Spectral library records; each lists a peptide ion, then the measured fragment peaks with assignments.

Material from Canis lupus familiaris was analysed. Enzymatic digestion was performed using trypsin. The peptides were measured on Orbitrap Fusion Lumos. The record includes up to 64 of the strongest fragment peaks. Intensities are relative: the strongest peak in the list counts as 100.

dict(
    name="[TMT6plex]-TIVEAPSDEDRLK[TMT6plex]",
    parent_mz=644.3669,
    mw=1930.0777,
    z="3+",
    MZ=[108.932,110.071,119.408,131.845,136.075,138.794,164.495,173.149,175.118,186.112,186.153,215.140,230.170,248.181,282.108,282.914,287.192,290.239,303.222,313.245,314.721,331.218,376.276,416.308,436.263,444.302,489.361,495.760,514.327,523.826,530.729,541.311,543.371,586.815,612.831,626.404,628.434,638.699,672.414,691.748,691.847,715.462,735.412,743.453,760.486,787.419,800.941,801.444,889.531,1042.563,1074.560,1132.660,1171.608,1188.644,1259.685,1388.730,1446.767,1487.785,1487.799,1517.117,1621.858,1701.927,1758.943,1773.967],
    intensity=[5,7,5,6,5,5,7,15,11,8,8,8,100,13,9,7,12,8,14,7,8,35,61,11,9,36,21,8,10,8,8,8,37,9,13,7,11,20,69,21,7,10,9,44,27,9,14,29,45,20,9,8,10,51,54,23,9,21,10,8,12,10,10,39],
    ann=["","","","","","","","","","","","","cleaved tag","","","","","","a1","","y3-NH3 2+","b1","y1","a2","y5-H2O 2+","b2","y2","","","","","","b3","","","","y3-NH3","","b4","","","","","b5","y4","","y12 2+","","y5","b8","y7-NH3","","b9","y8","y9","y10","","y11","","","","","",""]
)
Confidence: 0.99

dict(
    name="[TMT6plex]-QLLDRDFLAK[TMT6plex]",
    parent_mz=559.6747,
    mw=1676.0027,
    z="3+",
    MZ=[110.071,120.080,173.149,186.153,230.170,245.077,245.181,255.109,273.072,302.202,330.270,338.183,343.254,358.228,376.276,387.291,388.101,405.125,415.287,437.271,446.245,447.313,471.313,473.291,485.781,489.360,489.801,490.319,513.334,528.369,531.334,584.397,590.408,603.404,604.297,626.419,660.387,699.427,703.394,703.491,707.465,714.433,724.432,731.467,751.368,816.573,823.481,846.491,865.410,873.596,937.445,948.643,953.527,960.636,1117.770,1149.058,1151.386,1165.653,1349.748,1366.770,1368.777,1503.884,1519.886,1521.895],
    intensity=[13,17,5,5,52,54,6,5,39,11,6,9,6,14,74,12,16,15,12,9,6,36,16,5,17,18,31,72,36,5,7,12,25,21,21,7,16,22,6,26,18,10,7,6,8,7,9,17,10,10,17,13,18,6,100,5,5,6,6,7,16,8,11,51],
    ann=["","Imm-F","","","cleaved tag","","","","","","","","","b1","y1","","","","","","","y2","b2","","b6 2+","","y6 2+","","","","","b3","","","","","","b4","","","y4","","","","","","","","","","","","b6-NH3","","","","","","","","","","",""]
)
Confidence: 0.99

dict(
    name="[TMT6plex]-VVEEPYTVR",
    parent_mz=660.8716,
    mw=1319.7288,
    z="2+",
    MZ=[110.071,136.076,143.853,144.182,149.475,158.092,173.128,173.149,174.398,175.118,185.944,186.153,195.076,199.632,201.123,230.169,233.128,248.180,257.160,261.123,274.187,301.243,329.238,334.630,344.160,351.925,362.171,376.274,403.137,410.970,428.306,436.133,440.219,443.791,458.281,482.307,500.326,521.994,551.214,557.349,571.363,601.316,618.323,635.351,638.858,651.863,658.398,686.392,764.316,764.392,783.446,839.349,893.437,918.506,946.506,992.507,1029.544,1047.552,1074.000,1091.571,1145.584,1148.588,1162.612,1165.622],
    intensity=[5,5,4,4,4,6,6,7,5,47,4,6,5,5,6,100,8,17,6,6,5,21,36,5,11,6,7,16,5,6,25,5,5,7,11,8,6,19,6,33,11,6,15,76,13,10,8,84,6,18,10,12,14,11,16,41,10,15,6,13,7,11,16,37],
    ann=["","Imm-Y","","","","y1-NH3","internal TV-CO","","","y1","","","","","internal TV","cleaved tag","internal PY-CO","","y2-NH3","internal PY","y2","a1","b1","","internal PYT-H2O","","internal PYT","","","","b2","","","","","","","","","b3","","","y5-NH3","y5","","precursor-H2O 2+","a4","b4","","y6","b5","","y7","a6","b6","y8","b7-H2O","b7","","","","","",""]
)
Confidence: 0.99

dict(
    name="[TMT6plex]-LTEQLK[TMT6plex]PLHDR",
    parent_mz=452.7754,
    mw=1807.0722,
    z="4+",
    MZ=[101.071,102.055,110.071,110.631,121.558,121.654,124.200,124.423,125.179,125.722,136.075,158.936,175.119,191.048,224.113,229.166,230.170,235.098,242.177,248.180,253.093,295.020,315.261,330.269,343.254,367.761,376.276,386.261,400.275,410.178,416.119,416.306,425.008,426.290,427.205,437.652,444.303,480.257,497.803,514.359,522.441,540.291,545.352,573.345,582.383,586.377,590.369,620.321,637.342,660.470,673.409,691.320,701.403,735.510,929.441,1029.751,1144.297,1443.910],
    intensity=[3,6,11,3,3,4,3,3,4,3,4,4,22,6,5,5,100,7,5,5,7,7,7,5,21,6,11,24,6,9,5,5,5,14,16,5,17,6,12,5,5,8,7,30,6,14,7,6,36,8,10,5,22,6,5,5,5,6],
    ann=["Imm-Q","Imm-E","Imm-H","","","","","","","","","","y1","","","","cleaved tag","","","","internal HD","","a1","","b1","","","","","y3-NH3","","a2","","b2-H2O","y3","","b2","","y6 2+","","","y4","a3","b3","","b6 2+","","y5-NH3","y5","","a4","","b4","","","","",""]
)
Confidence: 0.99

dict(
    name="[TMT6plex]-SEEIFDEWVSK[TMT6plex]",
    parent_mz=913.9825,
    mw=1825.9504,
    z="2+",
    MZ=[103.163,104.930,112.946,114.960,117.800,118.725,122.638,142.656,144.244,151.749,159.091,175.493,207.674,214.576,230.170,244.598,317.202,333.163,376.276,446.245,463.308,476.861,519.418,547.292,562.375,575.287,688.372,748.456,877.496,904.979,950.467,1079.509,1107.646,1139.590,1237.598,1265.586,1671.852],
    intensity=[7,7,7,7,9,8,10,9,11,9,14,10,11,12,90,11,25,13,56,50,79,12,12,23,30,100,53,30,28,22,70,88,14,29,25,31,27],
    ann=["","","","","","","","","","","Imm-W","","","","cleaved tag","","b1","","y1","b2","y2","","","a3","y3","b3","b4","y4","y5","precursor-H2O 2+","b6","b7","","y7","a8","b8",""]
)
Confidence: 0.99